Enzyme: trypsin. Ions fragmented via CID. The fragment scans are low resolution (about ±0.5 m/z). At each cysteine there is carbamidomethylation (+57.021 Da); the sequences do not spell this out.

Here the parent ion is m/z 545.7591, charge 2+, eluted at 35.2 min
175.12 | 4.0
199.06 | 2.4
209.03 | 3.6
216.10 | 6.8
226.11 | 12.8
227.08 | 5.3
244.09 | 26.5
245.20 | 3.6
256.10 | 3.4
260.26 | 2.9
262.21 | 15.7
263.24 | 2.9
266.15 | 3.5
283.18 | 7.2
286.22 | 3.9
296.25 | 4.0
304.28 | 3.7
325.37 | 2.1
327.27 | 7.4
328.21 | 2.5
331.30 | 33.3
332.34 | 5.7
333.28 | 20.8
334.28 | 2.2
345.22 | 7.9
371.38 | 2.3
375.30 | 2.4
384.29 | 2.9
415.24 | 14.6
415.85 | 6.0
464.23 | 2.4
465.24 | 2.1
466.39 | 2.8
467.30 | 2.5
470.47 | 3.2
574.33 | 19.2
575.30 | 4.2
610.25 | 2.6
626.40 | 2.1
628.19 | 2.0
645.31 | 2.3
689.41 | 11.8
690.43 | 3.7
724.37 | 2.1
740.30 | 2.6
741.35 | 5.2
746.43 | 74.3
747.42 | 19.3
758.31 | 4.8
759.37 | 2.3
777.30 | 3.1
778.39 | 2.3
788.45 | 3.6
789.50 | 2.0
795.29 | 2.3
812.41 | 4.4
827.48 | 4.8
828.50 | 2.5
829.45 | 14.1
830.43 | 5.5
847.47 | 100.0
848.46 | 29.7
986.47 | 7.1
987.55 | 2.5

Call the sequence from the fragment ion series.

Charge 2+ and m/z 545.7591 put the neutral mass of the precursor at 1089.504 Da.

Reading the y ions from the C-terminus, with water plus a proton (19.018) as the start:
y1 175.12: +156.10 = R
y2 262.21: +87.09 = S
y3 333.28: +71.07 = A
y5 574.33: +241.05 = a gap that may be K/Q + L/I (this step gives no order)
y6 689.41: +115.08 = D
y7 746.43: +57.02 = G
y8 847.47: +101.04 = T
MH+ exceeds the last y ion by 243.04, corresponding to a gap that may be D + K/Q, or E + N, or G + W, or R + S (this step gives no order)

b ions: N-terminus first, starting mass one proton (1.007):
b2 244.09: +243.08 = a gap that may be D + K/Q, or E + N, or G + W, or R + S (this step gives no order)
b3 345.22: +101.13 = T
b? 645.31: +300.09 = a gap that may be H + Y, or N + W (this step gives no order)
b? 758.31: +113.00 = L/I
b? 829.45: +71.14 = A
From: last b ion; to: whole peptide (MH+ - H2O); difference: 243.05 = a gap that may be D + K/Q, or E + N, or G + W, or R + S (this step gives no order)

Joining the ladders at b 645.31 and y 574.33: 128.12 = K/Q

Reading, N- to C-terminus: <243.08>TGD(K/Q)LASR (unresolved stretches are given as masses). Each L may be isoleucine.

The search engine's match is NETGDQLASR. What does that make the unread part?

NE accounts for the 243.08 gap (calc. 243.086).
Calculated mass 1089.505 Da; observed 1089.504 Da.

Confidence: 99%
Peaks accounted for: {"175.12": "y1", "262.21": "y2", "333.28": "y3", "574.33": "y5", "689.41": "y6", "746.43": "y7", "847.47": "y8", "244.09": "b2", "345.22": "b3", "645.31": "b6", "758.31": "b7", "829.45": "b8", "415.24": "y8-H2O(2+)", "226.11": "b2-H2O", "327.27": "b3-H2O", "384.29": "b4-H2O", "628.19": "b6-NH3", "740.30": "b7-H2O", "741.35": "b7-NH3", "812.41": "b8-NH3", "216.10": "a2", "575.30": "y5 iso1", "690.43": "y6 iso1", "747.42": "y7 iso1", "759.37": "b7 iso1", "848.46": "y8 iso1"}